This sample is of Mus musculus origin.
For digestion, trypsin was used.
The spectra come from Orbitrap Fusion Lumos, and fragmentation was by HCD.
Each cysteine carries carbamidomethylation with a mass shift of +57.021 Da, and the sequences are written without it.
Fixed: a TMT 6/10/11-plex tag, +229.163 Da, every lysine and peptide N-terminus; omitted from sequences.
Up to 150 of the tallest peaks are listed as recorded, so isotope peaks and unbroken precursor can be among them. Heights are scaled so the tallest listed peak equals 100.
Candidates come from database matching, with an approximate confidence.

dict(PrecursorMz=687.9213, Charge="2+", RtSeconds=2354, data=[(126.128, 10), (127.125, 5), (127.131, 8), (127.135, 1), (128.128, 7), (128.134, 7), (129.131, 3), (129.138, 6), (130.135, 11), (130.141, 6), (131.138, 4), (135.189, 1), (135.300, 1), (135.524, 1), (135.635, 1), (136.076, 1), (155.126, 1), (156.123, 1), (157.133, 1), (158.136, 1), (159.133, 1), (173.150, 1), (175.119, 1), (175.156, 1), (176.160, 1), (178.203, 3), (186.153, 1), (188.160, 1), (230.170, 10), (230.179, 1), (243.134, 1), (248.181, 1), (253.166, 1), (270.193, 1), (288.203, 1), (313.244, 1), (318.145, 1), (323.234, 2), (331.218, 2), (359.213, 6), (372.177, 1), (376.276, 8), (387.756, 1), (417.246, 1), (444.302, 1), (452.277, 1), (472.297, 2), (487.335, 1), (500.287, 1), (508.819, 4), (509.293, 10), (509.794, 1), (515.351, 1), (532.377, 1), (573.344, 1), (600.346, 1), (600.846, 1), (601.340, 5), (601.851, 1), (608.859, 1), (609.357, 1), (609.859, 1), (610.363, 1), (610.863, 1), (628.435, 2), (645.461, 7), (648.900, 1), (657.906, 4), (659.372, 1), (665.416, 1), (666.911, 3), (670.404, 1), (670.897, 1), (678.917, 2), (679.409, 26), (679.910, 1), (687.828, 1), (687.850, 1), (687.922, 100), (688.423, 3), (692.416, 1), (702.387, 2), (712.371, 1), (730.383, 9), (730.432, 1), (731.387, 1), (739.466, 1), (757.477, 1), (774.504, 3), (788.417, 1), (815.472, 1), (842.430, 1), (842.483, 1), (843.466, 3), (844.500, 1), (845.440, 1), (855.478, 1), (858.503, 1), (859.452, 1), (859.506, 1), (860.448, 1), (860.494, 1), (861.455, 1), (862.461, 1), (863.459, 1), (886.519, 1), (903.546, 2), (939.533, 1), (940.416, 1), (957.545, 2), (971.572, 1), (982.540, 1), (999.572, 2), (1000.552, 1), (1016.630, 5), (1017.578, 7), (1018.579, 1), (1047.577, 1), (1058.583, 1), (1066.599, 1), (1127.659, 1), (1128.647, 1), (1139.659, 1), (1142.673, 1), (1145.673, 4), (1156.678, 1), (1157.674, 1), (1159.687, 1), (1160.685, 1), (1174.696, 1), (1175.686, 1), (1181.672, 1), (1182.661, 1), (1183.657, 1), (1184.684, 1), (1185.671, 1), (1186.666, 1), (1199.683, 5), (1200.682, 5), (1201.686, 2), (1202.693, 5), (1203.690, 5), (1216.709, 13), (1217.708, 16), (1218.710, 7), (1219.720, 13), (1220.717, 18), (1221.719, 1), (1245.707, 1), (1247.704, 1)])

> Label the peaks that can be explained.
376.276: y1 +K, 532.377: y2 +R, 645.461: y3 +I, 774.504: y4 +E, 387.756: y4++, 903.546: y5 +E, 452.277: y5++, 1016.630: y6 +L, 508.819: y6++, 359.213: b1 +E, 472.297: b2 +L, 601.340: b3 +E, 730.383: b4 +E, 843.466: b5 +I, 999.572: b6 +R, 500.287: b6++, 515.351: y2-NH3, 628.435: y3-NH3, 757.477: y4-NH3, 886.519: y5-NH3, 712.371: b4-H2O, 982.540: b6-NH3, 331.218: a1, 444.302: a2, 573.344: a3, 702.387: a4, 815.472: a5, 971.572: a6, 678.917: precursor-H2O++, 679.409: precursor-NH3++, 687.922: precursor++, 372.177: LEE internal, 230.170: whole tag, 126.128: reporter, 127.125: reporter, 127.131: reporter, 127.135: reporter, 128.128: reporter, 128.134: reporter, 129.131: reporter, 129.138: reporter, 130.135: reporter, 130.141: reporter, 131.138: reporter, 679.910: precursor-NH3++ isotope, 688.423: precursor++ isotope, 731.387: b4 isotope

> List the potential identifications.
1. ELEEIRK: high
2. ELEELRK: very low

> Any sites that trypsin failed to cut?
1 missed: after R6.